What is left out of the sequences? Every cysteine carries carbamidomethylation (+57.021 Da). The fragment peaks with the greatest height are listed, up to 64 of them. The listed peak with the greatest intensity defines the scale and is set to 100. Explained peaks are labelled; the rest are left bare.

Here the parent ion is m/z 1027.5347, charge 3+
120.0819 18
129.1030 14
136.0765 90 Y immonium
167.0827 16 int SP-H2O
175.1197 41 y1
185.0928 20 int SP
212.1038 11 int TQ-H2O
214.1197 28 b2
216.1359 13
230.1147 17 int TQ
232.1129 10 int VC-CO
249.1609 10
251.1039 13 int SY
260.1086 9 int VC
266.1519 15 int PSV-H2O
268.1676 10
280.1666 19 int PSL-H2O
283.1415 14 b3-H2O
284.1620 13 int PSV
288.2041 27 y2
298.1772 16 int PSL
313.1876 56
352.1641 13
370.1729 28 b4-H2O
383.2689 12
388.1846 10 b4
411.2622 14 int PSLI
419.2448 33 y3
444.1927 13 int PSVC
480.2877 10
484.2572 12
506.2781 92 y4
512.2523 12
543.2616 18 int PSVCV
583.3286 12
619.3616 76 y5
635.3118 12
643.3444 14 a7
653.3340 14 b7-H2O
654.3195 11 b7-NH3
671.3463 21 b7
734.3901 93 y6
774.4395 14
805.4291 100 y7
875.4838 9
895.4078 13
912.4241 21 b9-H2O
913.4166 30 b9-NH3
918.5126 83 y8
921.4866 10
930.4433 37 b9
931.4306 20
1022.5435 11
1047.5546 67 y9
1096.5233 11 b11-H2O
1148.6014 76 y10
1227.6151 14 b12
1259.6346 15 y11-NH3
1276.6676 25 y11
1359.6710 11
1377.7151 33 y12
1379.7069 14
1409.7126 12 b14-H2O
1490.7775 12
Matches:
* VNSSPSVCVPSLISYLTQTELADISMLR 99%
Modified residues: only the fixed ones
Calculated mass: 3079.5570 Da
Precursor error: +8.2 ppm
Species: Homo sapiens
Observed mass: 3079.582 Da
Residues whose order the peaks leave open: V1-N2, P5-V7, C8-V9, P10-L12, I13-L16

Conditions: Sample species: Homo sapiens. Recorded for this sample: material: cell line; strain: IOSE397. The proteins underwent trypsin digestion. The fragments were produced by HCD.